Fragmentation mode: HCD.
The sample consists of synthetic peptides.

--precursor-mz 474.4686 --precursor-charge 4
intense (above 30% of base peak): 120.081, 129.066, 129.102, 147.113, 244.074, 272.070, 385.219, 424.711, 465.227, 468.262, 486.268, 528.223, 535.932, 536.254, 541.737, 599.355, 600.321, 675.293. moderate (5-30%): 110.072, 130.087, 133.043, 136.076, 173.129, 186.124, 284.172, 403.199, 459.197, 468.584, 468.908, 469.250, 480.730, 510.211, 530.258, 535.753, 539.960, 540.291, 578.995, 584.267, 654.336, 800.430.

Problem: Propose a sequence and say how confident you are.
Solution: EC(cam)GKAFNQC(cam)SNLTTHK 99%

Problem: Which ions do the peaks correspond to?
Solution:
y1	147.11
y2	284.17
y3	385.22
y4	486.27
y5	599.36
y7	800.43
y8²⁺	480.73
y14³⁺	535.93
y1-H2O	129.10
y1-NH3	130.09
y4-H2O	468.26
y9-H2O²⁺	535.75
y9-NH3²⁺	536.25
b2-H2O	272.07
b5-H2O	528.22
b6-H2O	675.29
b8-H2O²⁺	459.20
internal GK	186.12
Imm-H	110.07
Imm-F	120.08
Imm-C(cam)	133.04